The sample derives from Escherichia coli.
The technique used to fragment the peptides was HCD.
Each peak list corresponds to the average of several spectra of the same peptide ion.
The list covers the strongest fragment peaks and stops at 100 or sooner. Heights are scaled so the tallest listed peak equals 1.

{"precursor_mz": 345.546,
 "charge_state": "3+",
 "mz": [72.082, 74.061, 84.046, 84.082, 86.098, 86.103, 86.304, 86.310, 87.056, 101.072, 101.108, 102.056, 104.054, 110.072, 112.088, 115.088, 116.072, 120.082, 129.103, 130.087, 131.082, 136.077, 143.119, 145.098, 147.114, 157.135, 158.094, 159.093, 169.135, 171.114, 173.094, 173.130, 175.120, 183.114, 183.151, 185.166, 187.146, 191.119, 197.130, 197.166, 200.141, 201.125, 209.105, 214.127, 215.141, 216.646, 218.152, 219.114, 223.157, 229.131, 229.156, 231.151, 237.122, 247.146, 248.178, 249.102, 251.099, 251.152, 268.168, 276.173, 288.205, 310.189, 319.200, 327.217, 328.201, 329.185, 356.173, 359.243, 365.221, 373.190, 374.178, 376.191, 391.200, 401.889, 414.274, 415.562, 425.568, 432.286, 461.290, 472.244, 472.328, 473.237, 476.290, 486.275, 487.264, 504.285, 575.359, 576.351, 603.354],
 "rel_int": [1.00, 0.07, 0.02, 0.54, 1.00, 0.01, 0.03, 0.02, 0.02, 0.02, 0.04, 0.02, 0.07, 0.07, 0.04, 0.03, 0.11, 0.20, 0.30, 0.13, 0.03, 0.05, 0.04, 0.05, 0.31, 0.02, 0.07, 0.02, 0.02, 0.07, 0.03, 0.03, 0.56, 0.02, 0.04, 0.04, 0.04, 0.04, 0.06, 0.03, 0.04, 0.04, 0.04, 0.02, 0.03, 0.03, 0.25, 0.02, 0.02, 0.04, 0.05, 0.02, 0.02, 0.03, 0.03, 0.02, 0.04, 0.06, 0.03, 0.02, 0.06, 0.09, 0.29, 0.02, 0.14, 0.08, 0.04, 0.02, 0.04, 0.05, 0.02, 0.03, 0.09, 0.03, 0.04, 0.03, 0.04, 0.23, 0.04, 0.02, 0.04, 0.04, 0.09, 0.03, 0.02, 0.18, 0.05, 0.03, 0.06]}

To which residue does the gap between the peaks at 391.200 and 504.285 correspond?
The gap amounts to 113.085; the matching residue is leucine or isoleucine (L/I) at residue mass 113.084.

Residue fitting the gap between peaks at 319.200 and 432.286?
A difference of 113.086 is observed; it matches leucine or isoleucine (L/I), residue mass 113.084.

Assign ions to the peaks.
147.11 = y1 +K | 74.06 = y1++ | 218.15 = y2 +A | 319.20 = y3 +T | 432.29 = y4 +I | 216.65 = y4++ | 276.17 = b2 +KF | 391.20 = b3 +D | 504.29 = b4 +L | 603.35 = b5 +V | 129.10 = y1-H2O | 130.09 = y1-NH3 | 200.14 = y2-H2O | 201.13 = y2-NH3 | 414.27 = y4-H2O | 373.19 = b3-H2O | 374.18 = b3-NH3 | 486.28 = b4-H2O | 101.11 = a1 | 248.18 = a2 | 476.29 = a4 | 575.36 = a5 | 145.10 = int. TA-CO | 173.09 = int. TA | 187.15 = int. IT-CO | 197.13 = int. IT-H2O | 215.14 = int. IT | 376.19 = int. FDL | 72.08 = imm V | 84.08 = imm K-NH3 | 86.10 = imm L/I | 120.08 = imm F

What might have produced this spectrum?
KFDLVITAK
Est. probability: 0.99

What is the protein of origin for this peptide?
Phosphoglycerol transferase I (mdoB, P39401), residues 675 to 683.

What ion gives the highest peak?
What appears at m/z 86.098 is imm L/I, namely the immonium ion of leucine or isoleucine.

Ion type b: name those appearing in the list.
b2, b3, b4 and b5.

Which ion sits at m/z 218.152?
You are looking at y2 at m/z 218.152, which corresponds to the last 2 residues (AK), charge 1+.